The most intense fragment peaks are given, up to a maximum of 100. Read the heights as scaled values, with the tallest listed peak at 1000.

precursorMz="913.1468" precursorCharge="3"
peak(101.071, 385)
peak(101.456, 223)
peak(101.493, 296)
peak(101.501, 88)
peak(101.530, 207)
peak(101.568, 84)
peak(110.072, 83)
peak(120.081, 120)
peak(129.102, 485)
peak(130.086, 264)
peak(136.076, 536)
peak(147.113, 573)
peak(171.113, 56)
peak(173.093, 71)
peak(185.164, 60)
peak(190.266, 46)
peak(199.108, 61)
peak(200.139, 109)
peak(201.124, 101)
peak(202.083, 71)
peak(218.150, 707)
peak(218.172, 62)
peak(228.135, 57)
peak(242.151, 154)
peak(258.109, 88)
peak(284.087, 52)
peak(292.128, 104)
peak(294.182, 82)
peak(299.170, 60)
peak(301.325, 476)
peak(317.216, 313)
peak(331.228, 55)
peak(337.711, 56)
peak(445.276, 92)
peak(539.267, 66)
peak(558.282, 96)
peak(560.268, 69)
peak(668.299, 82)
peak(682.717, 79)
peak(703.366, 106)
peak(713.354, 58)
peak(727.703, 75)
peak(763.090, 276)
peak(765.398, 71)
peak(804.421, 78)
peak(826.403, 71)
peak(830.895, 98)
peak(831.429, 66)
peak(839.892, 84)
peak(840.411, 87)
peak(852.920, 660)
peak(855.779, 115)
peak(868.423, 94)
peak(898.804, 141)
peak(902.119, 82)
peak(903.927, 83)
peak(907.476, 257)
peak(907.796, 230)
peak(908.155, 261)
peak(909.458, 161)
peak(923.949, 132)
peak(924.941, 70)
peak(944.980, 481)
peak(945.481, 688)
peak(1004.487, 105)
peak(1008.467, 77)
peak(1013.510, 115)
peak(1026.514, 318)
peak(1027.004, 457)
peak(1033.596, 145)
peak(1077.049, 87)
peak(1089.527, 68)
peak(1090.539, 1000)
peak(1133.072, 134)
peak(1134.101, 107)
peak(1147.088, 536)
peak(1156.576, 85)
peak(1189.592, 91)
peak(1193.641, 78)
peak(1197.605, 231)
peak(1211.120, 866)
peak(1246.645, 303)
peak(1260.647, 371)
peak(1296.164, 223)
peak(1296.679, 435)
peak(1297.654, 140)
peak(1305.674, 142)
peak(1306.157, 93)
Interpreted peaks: 101.071 = Imm-Q; 129.102 = y1-H2O+; 130.086 = y1-NH3+; 136.076 = Imm-Y; 147.113 = y1+; 171.113 = int(VA); 173.093 = b2+; 200.139 = y2-H2O+; 201.124 = y2-NH3+; 218.150 = y2+; 228.135 = int(QV); 242.151 = int(QL); 292.128 = int(YQ); 299.170 = int(QVA); 317.216 = y3+; 445.276 = y4+; 852.920 = b15++; 907.476 = precursor-NH3+++; 909.458 = b16++; 944.980 = b17++; 945.481 = b17++ M+1; 1026.514 = b18++; 1033.596 = y9+; 1090.539 = b19++; 1147.088 = b20++; 1211.120 = b21++; 1260.647 = b22++; 1296.164 = b23++
Assignment: ATYDIEVNTRRAQADLAYQLQVAK
Confidence: 90%
Other possibilities: -
Formula: C119H193N35O39 | Mass error: -0.3 ppm | Bonds covered: 10 of 23 | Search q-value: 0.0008 | Protein: Flotillin-1 (Flot1, O08917) | Order not fixed by the main ion series: A1-T2, Y3-D15

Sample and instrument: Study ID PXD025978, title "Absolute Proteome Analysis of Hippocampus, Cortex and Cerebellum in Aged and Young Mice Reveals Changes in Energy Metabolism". The origin of the sample is Mus musculus. Sample details: strain: C57BL/10J; extract: SDS lysate, MED FASP LysC and trypsin digest. The sample was digested using trypsin. The spectra come from Q Exactive HF, and fragmentation was by HCD.